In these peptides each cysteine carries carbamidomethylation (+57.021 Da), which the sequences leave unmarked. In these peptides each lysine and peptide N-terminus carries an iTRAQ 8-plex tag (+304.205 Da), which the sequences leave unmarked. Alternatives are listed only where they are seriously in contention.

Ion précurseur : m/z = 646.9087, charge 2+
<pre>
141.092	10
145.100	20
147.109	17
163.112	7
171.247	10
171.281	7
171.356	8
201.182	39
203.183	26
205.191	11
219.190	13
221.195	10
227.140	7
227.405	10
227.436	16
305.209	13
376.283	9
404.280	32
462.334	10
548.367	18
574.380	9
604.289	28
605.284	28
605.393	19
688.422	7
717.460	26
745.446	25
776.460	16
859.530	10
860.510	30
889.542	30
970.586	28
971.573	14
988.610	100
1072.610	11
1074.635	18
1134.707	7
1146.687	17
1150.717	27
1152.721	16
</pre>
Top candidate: VGVQGPK, 0.65
Ions assigned:
305.209 → intact tag
376.283 → a(1)
404.280 → b(1)
548.367 → y(2)
605.393 → y(3)
688.422 → b(4)
745.446 → b(5)
889.542 → y(6)

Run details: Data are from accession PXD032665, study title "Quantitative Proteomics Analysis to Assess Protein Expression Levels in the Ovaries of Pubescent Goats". The analysed material came from Capra hircus. Experimental condition: strain: Anhui white goat; material: ovary; itraq mix: prepubertal and pubertal ovaries. Enzyme used for proteolysis: trypsin. The instrument in this experiment was Q Exactive HF.